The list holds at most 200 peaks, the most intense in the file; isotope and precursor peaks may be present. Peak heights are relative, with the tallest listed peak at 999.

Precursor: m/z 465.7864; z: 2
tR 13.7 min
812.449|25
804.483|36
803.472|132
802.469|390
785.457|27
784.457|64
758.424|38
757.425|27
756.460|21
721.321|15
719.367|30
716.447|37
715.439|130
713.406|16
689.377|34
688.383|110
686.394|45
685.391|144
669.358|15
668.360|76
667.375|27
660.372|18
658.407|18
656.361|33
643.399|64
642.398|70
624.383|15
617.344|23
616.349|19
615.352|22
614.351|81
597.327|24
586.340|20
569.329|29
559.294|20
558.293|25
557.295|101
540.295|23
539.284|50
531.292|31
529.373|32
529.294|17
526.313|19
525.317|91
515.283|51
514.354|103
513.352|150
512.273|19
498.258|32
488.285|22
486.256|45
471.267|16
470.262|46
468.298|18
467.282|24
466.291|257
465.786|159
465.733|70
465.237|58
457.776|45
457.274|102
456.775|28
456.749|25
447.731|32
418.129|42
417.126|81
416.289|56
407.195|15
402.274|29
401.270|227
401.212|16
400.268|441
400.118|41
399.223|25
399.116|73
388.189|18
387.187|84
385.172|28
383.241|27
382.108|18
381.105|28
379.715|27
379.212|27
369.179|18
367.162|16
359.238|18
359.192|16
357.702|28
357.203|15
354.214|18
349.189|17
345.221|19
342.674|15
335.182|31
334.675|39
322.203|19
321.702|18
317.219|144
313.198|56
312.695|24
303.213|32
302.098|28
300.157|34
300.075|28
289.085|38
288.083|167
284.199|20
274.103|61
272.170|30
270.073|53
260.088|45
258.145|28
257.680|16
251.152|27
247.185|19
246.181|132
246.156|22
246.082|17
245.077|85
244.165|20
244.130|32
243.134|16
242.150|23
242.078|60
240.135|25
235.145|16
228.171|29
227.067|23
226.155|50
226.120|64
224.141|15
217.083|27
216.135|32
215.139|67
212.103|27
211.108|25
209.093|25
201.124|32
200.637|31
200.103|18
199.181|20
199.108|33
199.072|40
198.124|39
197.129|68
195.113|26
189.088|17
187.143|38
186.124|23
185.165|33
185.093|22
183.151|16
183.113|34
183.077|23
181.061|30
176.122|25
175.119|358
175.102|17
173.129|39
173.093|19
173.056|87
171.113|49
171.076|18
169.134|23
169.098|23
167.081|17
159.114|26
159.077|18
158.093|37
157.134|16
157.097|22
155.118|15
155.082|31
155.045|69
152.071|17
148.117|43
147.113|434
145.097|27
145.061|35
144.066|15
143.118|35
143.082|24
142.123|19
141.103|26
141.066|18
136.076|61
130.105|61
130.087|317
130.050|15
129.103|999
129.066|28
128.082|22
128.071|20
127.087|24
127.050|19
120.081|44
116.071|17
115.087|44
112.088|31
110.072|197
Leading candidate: KSGELVAVK
Match confidence: near certain
PTMs: none | Molecular formula: C41H75N11O13 | Explained intensity: 40% | Bonds covered: 7 of 8 | Protein's organism: Homo sapiens | Observed mass: 929.558 Da | Residues the ladder does not order: G3-E4
Fragment matches:
147.113 y1 +K
246.181 y2 +V
317.219 y3 +A
416.289 y4 +V
529.373 y5 +L
715.439 y7 +GE
802.469 y8 +S
216.135 b2 +KS
515.283 b5 +GEL
258.145 b5(2+)
614.351 b6 +V
685.391 b7 +A
784.457 b8 +V
129.103 y1-H2O
130.087 y1-NH3
228.171 y2-H2O
198.124 b2-H2O
199.108 b2-NH3
385.172 b4-NH3
498.258 b5-NH3
597.327 b6-NH3
667.375 b7-H2O
668.360 b7-NH3
756.460 a8
456.775 p-H2O(2+)
457.274 p-NH3(2+)
465.786 p(2+)
274.103 internal SGE
284.199 internal LVA
300.157 internal GEL
387.187 internal SGEL
399.223 internal GELV
130.105 y1-H2O 13C
148.117 y1 13C
247.185 y2 13C
388.189 internal SGEL 13C
457.776 p-NH3(2+) 13C
615.352 b6 13C
669.358 b7-NH3 13C
686.394 b7 13C
716.447 y7 13C
785.457 b8 13C
803.472 y8 13C

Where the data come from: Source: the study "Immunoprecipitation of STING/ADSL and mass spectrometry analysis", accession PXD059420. Biological source: Homo sapiens. The study looks for proteins that interact with STING under hypoxia in a breast cancer cell line, using anti-Flag immunoprecipitation of Flag-STING followed by gel separation and LC-MS/MS. It also maps phosphorylation of purified ADSL by IKKβ in an in vitro kinase assay. Experimental condition: strain: BT-549; material: cells; genotype: Flag-STING expression; treatment: anti-Flag immunoprecipitation. The protease here was trypsin. The spectra come from LTQ Orbitrap Elite, and fragmentation was by HCD.